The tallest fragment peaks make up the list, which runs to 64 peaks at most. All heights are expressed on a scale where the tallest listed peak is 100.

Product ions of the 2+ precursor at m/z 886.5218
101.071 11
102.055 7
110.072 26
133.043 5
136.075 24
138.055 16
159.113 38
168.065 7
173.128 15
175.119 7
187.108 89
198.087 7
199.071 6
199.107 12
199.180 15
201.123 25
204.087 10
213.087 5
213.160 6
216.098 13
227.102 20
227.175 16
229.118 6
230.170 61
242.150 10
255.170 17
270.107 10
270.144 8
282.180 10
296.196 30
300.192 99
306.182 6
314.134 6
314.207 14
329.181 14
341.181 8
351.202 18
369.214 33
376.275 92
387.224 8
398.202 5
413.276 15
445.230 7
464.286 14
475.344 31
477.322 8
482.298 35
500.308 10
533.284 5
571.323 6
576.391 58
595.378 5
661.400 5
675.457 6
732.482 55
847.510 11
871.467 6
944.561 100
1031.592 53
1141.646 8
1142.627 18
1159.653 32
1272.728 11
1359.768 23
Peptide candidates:
1. SVIISIQSPDGVTVK[+229.1629]: 99%
Modified residues: a TMT 6/10/11-plex tag on K15
Explained intensity: 78%
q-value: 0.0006
Source protein: Complement C3 (C3, A0A8C0NYP3)
Residues: 211-225
Protein's organism: Canis lupus
Precursor neutral mass: 1771.029 Da
Identified fragments: y7 = 944.561; b3 = 300.192; y1 = 376.275; b2 = 187.108; tag ion = 230.170; y3 = 576.391; y5 = 732.482; y8 = 1031.592; a2 = 159.113; b5-H2O = 482.298; y9 = 1159.653; y2 = 475.344; IIS-H2O internal = 296.196; IS internal = 201.123; y11 = 1359.768; y9-NH3 = 1142.627; II internal = 227.175; II-CO internal = 199.180; IS-CO internal = 173.128; b4 = 413.276; SIQ internal = 329.181; IIS internal = 314.207; QS internal = 216.098; imm(Q) = 101.071; y10 = 1272.728; y6 = 847.510; PDG internal = 270.107; b3-H2O = 282.180; IQ internal = 242.150; b5 = 500.308; y9-H2O = 1141.646; QS-H2O internal = 198.087; VI internal = 213.160; y4 = 675.457; y9-H2O++ = 571.323; b6-H2O = 595.378; PD internal = 213.087

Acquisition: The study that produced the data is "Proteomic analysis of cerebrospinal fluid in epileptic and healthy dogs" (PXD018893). Sample from Canis lupus familiaris. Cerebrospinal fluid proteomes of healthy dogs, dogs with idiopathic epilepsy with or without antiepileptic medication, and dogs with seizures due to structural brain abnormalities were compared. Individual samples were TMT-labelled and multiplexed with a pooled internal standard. Proteolysis: trypsin. The instrument was Q Exactive Plus.